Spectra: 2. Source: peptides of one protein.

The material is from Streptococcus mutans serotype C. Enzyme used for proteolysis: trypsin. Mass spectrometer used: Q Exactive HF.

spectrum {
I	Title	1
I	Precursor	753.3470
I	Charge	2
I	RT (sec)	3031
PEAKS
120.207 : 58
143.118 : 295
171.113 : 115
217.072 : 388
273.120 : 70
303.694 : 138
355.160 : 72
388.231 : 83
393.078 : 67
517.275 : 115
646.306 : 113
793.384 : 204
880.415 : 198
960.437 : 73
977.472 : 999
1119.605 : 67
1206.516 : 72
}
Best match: GLEDNPSFEEVNR, secure, 99%
Assigned peaks: 143.118 = a2, 171.113 = b2, 388.231 = y3, 517.275 = y4, 646.306 = y5, 793.384 = y6, 880.415 = y7, 960.437 = y8-NH3, 977.472 = y8

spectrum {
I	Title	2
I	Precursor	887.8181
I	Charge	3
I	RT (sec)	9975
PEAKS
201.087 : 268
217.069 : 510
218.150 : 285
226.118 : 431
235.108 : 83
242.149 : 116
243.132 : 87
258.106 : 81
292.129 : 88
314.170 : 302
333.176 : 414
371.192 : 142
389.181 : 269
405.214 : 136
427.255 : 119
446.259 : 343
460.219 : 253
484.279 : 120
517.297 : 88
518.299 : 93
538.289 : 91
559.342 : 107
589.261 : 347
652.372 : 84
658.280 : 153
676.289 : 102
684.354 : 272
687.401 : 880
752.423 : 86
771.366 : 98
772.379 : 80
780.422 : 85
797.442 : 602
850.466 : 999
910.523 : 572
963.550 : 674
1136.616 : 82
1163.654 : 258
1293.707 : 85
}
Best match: EAILEQLLPQYAESLIYGAIIDAK, secure, 99%
Assigned peaks: 201.087 = b2, 218.150 = y2, 226.118 = internal PQ, 235.108 = internal YA, 242.149 = internal QL, 243.132 = internal LE, 258.106 = internal EQ, 292.129 = internal QY, 314.170 = b3, 333.176 = y3, 371.192 = internal LEQ, 389.181 = internal PQY, 405.214 = internal IYGA, 427.255 = b4, 446.259 = y4, 460.219 = internal PQYA, 484.279 = internal ILEQ, 538.289 = b5-H2O, 559.342 = y5, 589.261 = internal PQYAE, 676.289 = internal PQYAES, 684.354 = b6, 687.401 = y7, 797.442 = b7, 850.466 = y8, 910.523 = b8, 963.550 = y9, 1163.654 = y11

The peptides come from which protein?
ATP synthase gamma chain (atpG, P95788).

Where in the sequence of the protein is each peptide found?
GLEDNPSFEEVNR (142-154), EAILEQLLPQYAESLIYGAIIDAK (217-240).

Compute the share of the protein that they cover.
37 of 292 residues (13%).